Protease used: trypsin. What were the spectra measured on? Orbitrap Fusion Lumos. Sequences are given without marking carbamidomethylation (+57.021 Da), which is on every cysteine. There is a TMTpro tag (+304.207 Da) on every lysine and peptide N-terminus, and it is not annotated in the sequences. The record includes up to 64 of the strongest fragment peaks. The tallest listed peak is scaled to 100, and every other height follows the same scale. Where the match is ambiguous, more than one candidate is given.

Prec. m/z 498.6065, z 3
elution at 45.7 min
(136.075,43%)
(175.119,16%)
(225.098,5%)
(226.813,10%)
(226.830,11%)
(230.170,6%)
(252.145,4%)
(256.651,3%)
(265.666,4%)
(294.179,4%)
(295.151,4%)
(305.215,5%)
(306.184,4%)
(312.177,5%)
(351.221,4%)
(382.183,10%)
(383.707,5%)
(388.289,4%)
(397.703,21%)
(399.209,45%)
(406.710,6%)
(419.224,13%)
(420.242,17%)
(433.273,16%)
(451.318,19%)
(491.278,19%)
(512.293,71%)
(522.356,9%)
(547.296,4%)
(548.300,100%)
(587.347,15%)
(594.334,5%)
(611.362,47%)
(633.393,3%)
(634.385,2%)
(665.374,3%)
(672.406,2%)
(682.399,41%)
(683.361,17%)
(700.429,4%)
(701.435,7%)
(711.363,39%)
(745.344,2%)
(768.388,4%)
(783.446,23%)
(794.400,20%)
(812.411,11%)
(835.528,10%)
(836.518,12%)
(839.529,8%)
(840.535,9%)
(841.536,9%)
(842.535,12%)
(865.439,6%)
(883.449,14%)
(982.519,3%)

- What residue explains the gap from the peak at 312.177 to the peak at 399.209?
  gap=87.032; residue=serine (S); residue mass=87.032

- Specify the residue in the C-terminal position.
  R (arginine).

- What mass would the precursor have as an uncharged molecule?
  1492.798 Da, which is the difference m/z − 1.00728 multiplied by 3.

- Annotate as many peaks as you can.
  175.12	y1+ +R
312.18	y2+ +H
399.21	y3+ +S
512.29	y4+ +I
256.65	y4++
611.36	y5+ +V
306.18	y5++
682.40	y6+ +A
783.45	y7+ +T
420.24	b1+ +D
491.28	b2+ +A
548.30	b3+ +G
711.36	b4+ +Y
812.41	b5+ +T
883.45	b6+ +A
982.52	b7+ +V
295.15	y2-NH3+
382.18	y3-NH3+
594.33	y5-NH3+
665.37	y6-NH3+
794.40	b5-H2O+
865.44	b6-H2O+
225.10	int SH
136.08	imm(Y)
305.22	whole tag

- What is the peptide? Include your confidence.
  1. DAGYTAVISHR, probability 99%

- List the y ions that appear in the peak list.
  y1, y2, y3, y4, y5, y6 and y7.